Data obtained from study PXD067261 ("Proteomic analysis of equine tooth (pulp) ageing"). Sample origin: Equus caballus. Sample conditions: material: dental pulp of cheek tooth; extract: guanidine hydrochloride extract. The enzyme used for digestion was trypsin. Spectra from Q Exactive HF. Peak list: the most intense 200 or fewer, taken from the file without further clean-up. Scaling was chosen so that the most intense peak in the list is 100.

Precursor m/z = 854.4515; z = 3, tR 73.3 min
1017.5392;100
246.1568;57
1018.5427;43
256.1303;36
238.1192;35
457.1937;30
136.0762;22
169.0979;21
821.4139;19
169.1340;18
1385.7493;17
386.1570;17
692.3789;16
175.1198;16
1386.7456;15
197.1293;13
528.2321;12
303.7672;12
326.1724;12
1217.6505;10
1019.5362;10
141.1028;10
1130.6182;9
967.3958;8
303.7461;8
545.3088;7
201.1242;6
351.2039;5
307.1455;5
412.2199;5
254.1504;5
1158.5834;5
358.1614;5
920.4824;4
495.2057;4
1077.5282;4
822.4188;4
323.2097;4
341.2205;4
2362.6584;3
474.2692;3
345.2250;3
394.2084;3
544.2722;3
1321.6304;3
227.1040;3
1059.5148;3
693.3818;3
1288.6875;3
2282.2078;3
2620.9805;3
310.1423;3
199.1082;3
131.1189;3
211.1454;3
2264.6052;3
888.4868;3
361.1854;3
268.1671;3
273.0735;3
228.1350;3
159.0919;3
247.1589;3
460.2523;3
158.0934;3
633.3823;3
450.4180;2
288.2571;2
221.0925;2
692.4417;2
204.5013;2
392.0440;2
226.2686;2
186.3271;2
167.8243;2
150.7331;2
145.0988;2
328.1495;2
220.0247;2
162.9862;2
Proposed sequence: VTASGPGLSSYGVPASLPVEFAIDAR
Match probability: 99%
Mods: none
Calculated monoisotopic mass: 2560.3173 Da
Backbone bonds with an ion: 15 of 25
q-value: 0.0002
Measured neutral mass: 2560.333 Da
Marked peaks:
136.0762,immonium Y
141.1028,internal PA-CO
158.0934,y1-NH3
169.0979,internal PA
169.1340,internal VP-CO
175.1198,y1
197.1293,internal VP
201.1242,b2
211.1454,internal LP
221.0925,internal YG
238.1192,internal PAS-H2O
246.1568,y2
247.1589,y2 isotope
254.1504,b3-H2O
256.1303,internal PAS
268.1671,internal PGL
326.1724,internal PVE
361.1854,y3
474.2692,y4
545.3088,y5
692.3789,y6
693.3818,y6 isotope
821.4139,y7
822.4188,y7 isotope
920.4824,y8
1017.5392,y9
1018.5427,y9 isotope
1059.5148,b12-H2O
1077.5282,b12
1130.6182,y10
1158.5834,b13-H2O
1217.6505,y11
1288.6875,y12
1385.7493,y13
1386.7456,y13 isotope